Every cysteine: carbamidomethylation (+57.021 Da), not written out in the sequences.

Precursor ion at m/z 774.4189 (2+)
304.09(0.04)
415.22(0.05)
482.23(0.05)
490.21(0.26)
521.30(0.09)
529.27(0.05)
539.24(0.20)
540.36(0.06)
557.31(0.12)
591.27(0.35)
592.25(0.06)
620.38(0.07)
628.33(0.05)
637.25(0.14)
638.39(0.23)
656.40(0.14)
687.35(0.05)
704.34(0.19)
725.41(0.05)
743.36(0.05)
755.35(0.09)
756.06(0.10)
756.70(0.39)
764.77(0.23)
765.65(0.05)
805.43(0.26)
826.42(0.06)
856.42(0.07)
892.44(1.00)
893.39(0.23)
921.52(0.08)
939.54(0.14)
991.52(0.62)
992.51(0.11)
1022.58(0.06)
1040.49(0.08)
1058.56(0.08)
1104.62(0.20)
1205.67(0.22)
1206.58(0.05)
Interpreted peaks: 304.09 = y2 +ER, 490.21 = y4 +GE, 591.27 = y5 +T, 704.34 = y6 +I, 805.43 = y7 +T, 892.44 = y8 +S, 991.52 = y9 +V, 1104.62 = y10 +L, 1205.67 = y11 +T, 557.31 = b6, 656.40 = b7 +V, 743.36 = b8 +S, 1058.56 = b11 +TIT, 415.22 = y3-18, 539.24 = b6-18, 638.39 = b7-18, 725.41 = b8-18, 826.42 = b9-18, 939.54 = b10-18, 529.27 = a6, 628.33 = a7, 540.36 = b6-18 M+1, 592.25 = y5 M+1, 893.39 = y8 M+1, 992.51 = y9 M+1, 1206.58 = y11 M+1
Peptide: VGSVTLVSTITGEER (confidence 99%)
Mass error: +1.9 ppm
Matched intensity: 76%
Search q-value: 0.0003
From protein: Thioredoxin reductase (HNR31_002527, A0A7V9Z7Z9)
Residues: 214-228
Observed mass: 1546.823 Da
Order taken from the database: V1-V4, G12-E13, E14-R15

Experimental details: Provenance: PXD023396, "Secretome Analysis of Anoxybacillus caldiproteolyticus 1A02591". Organism: Thermaerobacillus caldiproteolyticus. Recorded for this sample: strain: 1A02591; material: culture supernatant (secretome); medium: casein medium (0.3% casein, 0.2% yeast extract, artificial seawater, pH 7.5); time: 12 h growth at 55°C; extract: TCA/acetone precipitated proteins, trypsin digest; genome: JAEILW000000000. Enzyme: trypsin. Instrument = LTQ Orbitrap Elite; fragmentation = CID. MS2 resolution: low (0.5 m/z tolerance).